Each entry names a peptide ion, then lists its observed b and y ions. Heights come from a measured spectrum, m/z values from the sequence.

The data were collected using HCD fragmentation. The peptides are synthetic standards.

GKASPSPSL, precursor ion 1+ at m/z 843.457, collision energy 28
316.187 75 = y3; 344.193 16 = b4; 403.219 14 = y4; 441.246 12 = b5; 500.271 100 = y5;
528.278 55 = b6; 587.304 33 = y6; 658.341 11 = y7; 712.362 12 = b8

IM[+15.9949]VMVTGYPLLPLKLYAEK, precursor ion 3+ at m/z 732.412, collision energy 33
147.113 28 = y1; 261.127 57 = b2; 347.193 4 = y3; 360.195 40 = b3; 481.289 19 = y8(2+);
491.236 14 = b4; 510.256 13 = y4; 623.340 15 = y5; 642.900 48 = y11(2+); 748.373 14 = b7;
751.435 23 = y6; 752.942 5 = y13(2+); 803.466 17 = y14(2+); 853.000 6 = y15(2+); 911.437 18 = b8;
961.572 100 = y8; 1074.656 17 = y9; 1187.740 5 = y10; 1284.793 60 = y11; 1504.877 4 = y13

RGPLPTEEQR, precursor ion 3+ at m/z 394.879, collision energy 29
156.095 1 = b3(2+); 175.119 17 = y1; 214.130 58 = b2; 303.178 25 = y2; 311.183 14 = b3;
380.185 8 = y6(2+); 424.267 100 = b4; 432.220 19 = y3; 561.263 23 = y4; 622.367 2 = b6;
662.310 30 = y5; 759.363 13 = y6

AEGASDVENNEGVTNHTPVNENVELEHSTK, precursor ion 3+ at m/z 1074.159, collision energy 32
147.113 8 = y1; 201.087 45 = b2; 248.160 4 = y2; 258.108 100 = b3; 301.151 32 = y5(2+);
329.146 29 = b4; 335.193 18 = y3; 416.178 5 = b5; 472.251 39 = y4; 531.205 19 = b6;
601.294 20 = y5; 630.273 16 = b7; 650.312 6 = y11(2+); 714.378 20 = y6; 748.373 19 = y13(2+);
759.316 6 = b8; 798.897 8 = y14(2+); 843.421 25 = y7; 863.369 5 = b17(2+); 867.426 7 = y15(2+);
924.448 5 = y16(2+); 942.489 11 = y8; 974.972 19 = y17(2+); 1024.506 10 = y18(2+); 1053.016 28 = y19(2+);
1056.532 23 = y9; 1116.444 5 = b11; 1117.538 11 = y20(2+); 1174.559 13 = y21(2+); 1185.575 11 = y10;
1231.581 33 = y22(2+); 1296.102 42 = y23(2+); 1299.618 19 = y11; 1345.636 18 = y24(2+); 1398.686 6 = y12;
1446.666 27 = y26(2+); 1495.739 75 = y13; 1510.695 6 = y28(2+); 1596.786 16 = y14; 1725.731 4 = b17;
1733.845 5 = y15

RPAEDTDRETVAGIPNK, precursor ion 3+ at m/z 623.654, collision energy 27
147.113 6 = y1; 254.161 1 = b2; 261.156 3 = y2; 358.208 38 = y3; 471.225 1 = b8(2+);
528.314 1 = y5; 542.809 4 = y10(2+); 569.268 7 = b5; 599.351 1 = y6; 635.805 2 = b11(2+);
650.846 10 = y12(2+); 671.323 3 = b12(2+); 699.834 32 = b13(2+); 756.376 100 = b14(2+); 785.342 4 = b7;
856.926 3 = y16(2+); 861.924 19 = b16(2+)

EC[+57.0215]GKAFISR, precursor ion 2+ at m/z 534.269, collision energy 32
175.119 14 = y1; 262.151 19 = y2; 290.081 13 = b2; 347.102 1 = b3; 347.155 1 = b6(2+);
361.221 6 = y6(2+); 375.235 20 = y3; 389.732 11 = y7(2+); 469.747 45 = y8(2+); 522.303 52 = y4;
546.234 3 = b5; 593.341 100 = y5; 693.302 2 = b6; 721.436 12 = y6; 778.457 62 = y7;
806.387 1 = b7; 893.419 1 = b8; 938.488 3 = y8

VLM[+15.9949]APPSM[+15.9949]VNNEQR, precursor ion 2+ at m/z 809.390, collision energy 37
175.119 15 = y1; 213.160 47 = b2; 303.178 33 = y2; 360.195 63 = b3; 431.232 5 = b4;
432.220 6 = y3; 453.709 1 = y7(2+); 497.225 1 = y8(2+); 545.751 25 = y9(2+); 546.263 16 = y4;
594.277 100 = y10(2+); 660.306 22 = y5; 759.374 22 = y6; 906.410 5 = y7; 993.442 11 = y8;
1090.495 29 = y9; 1187.547 40 = y10; 1258.584 10 = y11; 1405.620 1 = y12

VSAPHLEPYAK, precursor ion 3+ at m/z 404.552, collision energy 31
147.113 23 = y1; 187.108 7 = b2; 218.150 20 = y2; 381.213 5 = y3; 429.229 57 = y7(2+);
477.756 72 = y8(2+); 478.266 100 = y4; 492.257 1 = b5; 513.274 3 = y9(2+); 556.790 11 = y10(2+);
607.309 13 = y5; 720.393 34 = y6; 734.383 1 = b7; 857.452 17 = y7; 954.504 8 = y8

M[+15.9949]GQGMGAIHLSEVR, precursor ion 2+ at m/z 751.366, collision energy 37
175.119 37 = y1; 274.187 63 = y2; 333.123 33 = b3; 390.144 20 = b4; 490.262 54 = y4;
603.346 38 = y5; 740.405 80 = y6; 853.489 29 = y7; 981.548 100 = y9; 1169.609 86 = y11

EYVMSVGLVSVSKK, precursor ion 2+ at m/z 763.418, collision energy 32
147.113 13 = y1; 275.208 7 = y2; 293.113 100 = b2; 362.240 24 = y3; 392.182 45 = b3;
409.261 1 = y8(2+); 458.795 3 = y9(2+); 461.308 8 = y4; 502.311 5 = y10(2+); 523.222 3 = b4;
548.340 34 = y5; 567.831 11 = y11(2+); 610.254 3 = b5; 617.365 10 = y12(2+); 647.409 20 = y6;
698.897 2 = y13(2+); 760.493 11 = y7; 766.344 1 = b7; 817.514 89 = y8; 916.583 31 = y9;
1003.615 84 = y10; 1134.655 75 = y11; 1233.724 25 = y12

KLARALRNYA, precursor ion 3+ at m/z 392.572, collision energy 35
242.186 1 = b2; 253.118 2 = y2; 432.246 5 = y7(2+); 462.299 1 = b8(2+); 467.764 25 = y8(2+);
523.262 1 = y4; 524.307 100 = y9(2+); 636.346 2 = y5; 707.383 4 = y6

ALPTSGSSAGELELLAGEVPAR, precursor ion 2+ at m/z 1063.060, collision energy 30
175.119 9 = y1; 185.128 5 = b2; 246.156 4 = y2; 282.181 3 = b3; 343.209 70 = y3;
442.277 30 = y4; 470.261 4 = b5; 527.282 3 = b6; 571.320 8 = y5; 614.314 4 = b7;
628.341 48 = y6; 699.378 57 = y7; 701.346 4 = b8; 772.384 4 = b9; 812.462 35 = y8;
829.405 3 = b10; 925.547 26 = y9; 958.448 5 = b11; 971.000 100 = y20(2+); 1054.589 34 = y10;
1167.673 27 = y11; 1296.716 10 = y12; 1313.658 9 = b14; 1353.737 53 = y13; 1424.774 25 = y14;
1511.806 23 = y15; 1598.838 16 = y16; 1655.860 15 = y17; 1742.892 10 = y18